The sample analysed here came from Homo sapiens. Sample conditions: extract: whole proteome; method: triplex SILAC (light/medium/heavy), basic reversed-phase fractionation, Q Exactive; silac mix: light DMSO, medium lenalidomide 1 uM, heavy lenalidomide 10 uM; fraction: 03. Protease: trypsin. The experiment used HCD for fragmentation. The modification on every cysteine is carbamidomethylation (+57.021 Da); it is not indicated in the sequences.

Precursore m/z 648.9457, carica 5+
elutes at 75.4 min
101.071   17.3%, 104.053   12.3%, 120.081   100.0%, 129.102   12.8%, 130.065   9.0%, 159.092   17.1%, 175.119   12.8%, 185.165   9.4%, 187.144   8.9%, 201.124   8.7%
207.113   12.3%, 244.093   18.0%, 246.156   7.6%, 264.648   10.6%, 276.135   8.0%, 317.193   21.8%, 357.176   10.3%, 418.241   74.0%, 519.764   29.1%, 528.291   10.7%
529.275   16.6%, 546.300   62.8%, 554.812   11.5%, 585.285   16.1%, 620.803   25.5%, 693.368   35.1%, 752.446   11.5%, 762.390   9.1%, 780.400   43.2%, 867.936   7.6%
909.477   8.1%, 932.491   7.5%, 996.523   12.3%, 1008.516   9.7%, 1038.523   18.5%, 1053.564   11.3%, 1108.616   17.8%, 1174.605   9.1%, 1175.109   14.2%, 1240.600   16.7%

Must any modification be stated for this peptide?
No, none to report.

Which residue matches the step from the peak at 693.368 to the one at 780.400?
Subtraction gives 87.032, which matches the residue mass of serine (S) (87.032).

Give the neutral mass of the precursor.
3239.692 Da, which is the difference m/z − 1.00728 multiplied by 5.

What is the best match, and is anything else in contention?
KHLVESTNEMAPLKVWQLQDLSFQTAAR (confidence 99%)

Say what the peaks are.
120.08 Imm-F, 418.24 y4, 546.30 y5, 780.40 y7, 693.37 y6, 519.76 b9²⁺, 620.80 b11²⁺, 317.19 y3, 1038.52 b9, 244.09 int NE, 101.07 Imm-Q, 159.09 Imm-W, 1240.60 b11, 529.28 y5-NH3, 585.29 b10²⁺, 1175.11 b20²⁺ iso1, 175.12 y1, 104.05 Imm-M, 996.52 b17²⁺, 752.45 int PLKVWQ, 528.29 y5-H2O, 264.65 y5-H2O²⁺, 357.18 int LQD, 1008.52 y9, 1174.61 b20²⁺, 762.39 y7-H2O, 201.12 int LS, 909.48 b8, 276.14 int FQ, 246.16 y2, 932.49 b16²⁺